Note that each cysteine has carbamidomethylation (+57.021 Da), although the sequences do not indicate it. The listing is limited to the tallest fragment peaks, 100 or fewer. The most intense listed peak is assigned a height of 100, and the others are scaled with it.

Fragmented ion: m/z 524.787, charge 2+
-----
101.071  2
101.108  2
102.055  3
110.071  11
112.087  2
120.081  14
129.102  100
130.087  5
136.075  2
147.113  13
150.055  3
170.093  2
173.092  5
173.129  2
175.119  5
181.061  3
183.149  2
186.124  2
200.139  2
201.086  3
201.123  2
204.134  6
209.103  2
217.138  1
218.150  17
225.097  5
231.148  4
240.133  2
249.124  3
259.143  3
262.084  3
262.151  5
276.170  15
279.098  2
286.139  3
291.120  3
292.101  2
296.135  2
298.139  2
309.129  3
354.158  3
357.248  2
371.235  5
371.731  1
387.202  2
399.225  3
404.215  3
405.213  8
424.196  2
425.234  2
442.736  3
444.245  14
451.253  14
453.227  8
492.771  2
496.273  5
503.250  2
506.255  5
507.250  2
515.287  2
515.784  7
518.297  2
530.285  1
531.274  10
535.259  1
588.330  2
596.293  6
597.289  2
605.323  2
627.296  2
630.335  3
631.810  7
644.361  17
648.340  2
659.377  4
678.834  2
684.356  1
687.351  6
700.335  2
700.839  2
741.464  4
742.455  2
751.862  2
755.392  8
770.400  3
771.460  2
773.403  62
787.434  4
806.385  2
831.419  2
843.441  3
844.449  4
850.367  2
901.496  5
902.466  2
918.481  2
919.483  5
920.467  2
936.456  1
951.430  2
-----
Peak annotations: y1 (147.11), y2 (218.15), y4 (444.25), y5 (531.27), y6 (644.36), y7 (773.40), y7++ (387.20), y8 (901.50), y8++ (451.25), b2 (276.17), b3 (405.21), b4 (518.30), b5 (605.32), b7 (831.42), b8 (902.47), y1-H2O (129.10), y1-NH3 (130.09), y2-H2O (200.14), y2-NH3 (201.12), y7-H2O (755.39), b2-NH3 (259.14), p-H2O++ (515.78), int(EA-CO) (173.09), int(EA) (201.09), int(PEA) (298.14), imm K (101.11), imm E (102.06), imm F (120.08)
ID: FKELSPEAK - very strong
Formula: C48H77N11O15; Monoisotopic mass: 1047.5601 Da; Matched intensity: 62%; Bond coverage: 7 of 8; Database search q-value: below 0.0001; Precursor neutral mass: 1047.559 Da; Residues the ladder does not order: P6-E7

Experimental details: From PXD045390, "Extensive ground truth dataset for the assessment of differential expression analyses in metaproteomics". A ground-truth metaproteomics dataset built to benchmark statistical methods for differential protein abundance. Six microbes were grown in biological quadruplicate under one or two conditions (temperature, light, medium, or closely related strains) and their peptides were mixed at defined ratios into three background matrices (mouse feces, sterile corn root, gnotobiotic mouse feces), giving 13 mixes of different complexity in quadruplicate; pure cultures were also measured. Digestion protease: trypsin. Data were collected with HCD fragmentation on Orbitrap Exploris 480.